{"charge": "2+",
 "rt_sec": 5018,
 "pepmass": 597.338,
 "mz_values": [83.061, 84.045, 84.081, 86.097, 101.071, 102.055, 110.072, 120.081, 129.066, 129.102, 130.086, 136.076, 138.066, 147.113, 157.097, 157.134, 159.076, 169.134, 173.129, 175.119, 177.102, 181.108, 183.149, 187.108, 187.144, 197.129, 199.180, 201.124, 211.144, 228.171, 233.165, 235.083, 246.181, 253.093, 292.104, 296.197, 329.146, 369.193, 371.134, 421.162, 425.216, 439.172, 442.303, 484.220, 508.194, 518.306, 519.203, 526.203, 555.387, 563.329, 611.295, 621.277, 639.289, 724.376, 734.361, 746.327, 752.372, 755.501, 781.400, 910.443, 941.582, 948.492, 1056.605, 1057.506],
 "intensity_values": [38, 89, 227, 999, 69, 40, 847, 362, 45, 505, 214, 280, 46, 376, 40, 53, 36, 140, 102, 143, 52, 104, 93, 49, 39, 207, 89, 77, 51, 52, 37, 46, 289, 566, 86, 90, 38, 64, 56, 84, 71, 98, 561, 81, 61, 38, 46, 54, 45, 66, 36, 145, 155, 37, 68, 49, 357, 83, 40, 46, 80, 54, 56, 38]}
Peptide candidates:
  HDWSIIPVVK - 99%
Elemental formula: C57H88N14O14
Calculated mass: 1192.6604 Da
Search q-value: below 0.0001
Protein: Multifunctional protein CAD (cad, A0A8C4HKD8)
Location: 902-911
Neutral mass: 1192.661 Da
Ion assignments:
147.11 → y1
246.18 → y2
442.30 → y4
555.39 → y5
755.50 → y7
941.58 → y8
1056.61 → y9
253.09 → b2
439.17 → b3
526.20 → b4
639.29 → b5
752.37 → b6
425.22 → b7(2+)
948.49 → b8
129.10 → y1-H2O
130.09 → y1-NH3
228.17 → y2-H2O
235.08 → b2-H2O
421.16 → b3-H2O
508.19 → b4-H2O
621.28 → b5-H2O
734.36 → b6-H2O
611.30 → a5
724.38 → a6
169.13 → int. PV-CO
173.13 → int. SI-CO
183.15 → int. IP-CO
197.13 → int. PV
201.12 → int. SI
211.14 → int. IP
296.20 → int. PVV
84.08 → K-NH3 immonium
86.10 → L/I immonium
110.07 → H immonium

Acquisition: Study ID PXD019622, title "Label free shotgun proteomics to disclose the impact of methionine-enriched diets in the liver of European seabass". The sample was obtained from Dicentrarchus labrax. Conditions of this sample: material: liver; time: 85 days of feeding. Enzymatic digestion was performed using trypsin. MS/MS acquired on Q Exactive.